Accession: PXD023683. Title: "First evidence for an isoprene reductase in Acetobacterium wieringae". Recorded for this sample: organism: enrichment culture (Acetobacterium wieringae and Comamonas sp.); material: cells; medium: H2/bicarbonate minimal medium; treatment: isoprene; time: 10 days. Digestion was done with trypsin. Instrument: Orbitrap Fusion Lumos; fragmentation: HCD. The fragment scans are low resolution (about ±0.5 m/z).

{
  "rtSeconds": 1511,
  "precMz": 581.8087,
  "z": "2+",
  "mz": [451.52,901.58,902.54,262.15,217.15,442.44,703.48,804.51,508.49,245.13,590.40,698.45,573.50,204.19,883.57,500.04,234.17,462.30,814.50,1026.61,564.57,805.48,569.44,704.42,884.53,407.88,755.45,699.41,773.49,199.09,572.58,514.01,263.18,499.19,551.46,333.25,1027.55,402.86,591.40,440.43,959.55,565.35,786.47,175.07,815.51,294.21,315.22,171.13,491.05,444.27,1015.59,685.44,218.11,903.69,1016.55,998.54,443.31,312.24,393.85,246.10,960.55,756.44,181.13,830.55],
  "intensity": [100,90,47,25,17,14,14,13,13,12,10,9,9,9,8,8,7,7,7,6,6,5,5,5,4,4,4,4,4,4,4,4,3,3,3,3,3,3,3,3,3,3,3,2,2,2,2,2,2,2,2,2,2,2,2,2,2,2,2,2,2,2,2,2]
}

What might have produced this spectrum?
FNPTLKEEGK
Estimated confidence: 99%

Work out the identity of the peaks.
451.52 (y8²⁺) | 901.58 (y8) | 902.54 (y8 13C) | 262.15 (b2) | 442.44 (y8-H2O²⁺ or b4-H2O) | 703.48 (y6) | 804.51 (y7) | 508.49 (y9²⁺) | 245.13 (b2-NH3) | 590.40 (y5) | 204.19 (y2) | 883.57 (y8-H2O) | 234.17 (a2) | 462.30 (y4) | 805.48 (y7 13C) | 704.42 (y6 13C) | 333.25 (y3) | 402.86 (y7²⁺) | 591.40 (y5 13C) | 959.55 (b8) | 786.47 (y7-H2O) | 315.22 (y3-H2O) | 444.27 (y4-H2O) | 1015.59 (y9) | 685.44 (y6-H2O) | 960.55 (b8 13C) | 830.55 (b7)

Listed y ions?
y2, y3, y4, y5, y6, y7, y8 and y9.

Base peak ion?
m/z 451.52 = y8²⁺; the last 8 residues (PTLKEEGK), charge 2+.

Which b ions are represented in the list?
b2, b7 and b8.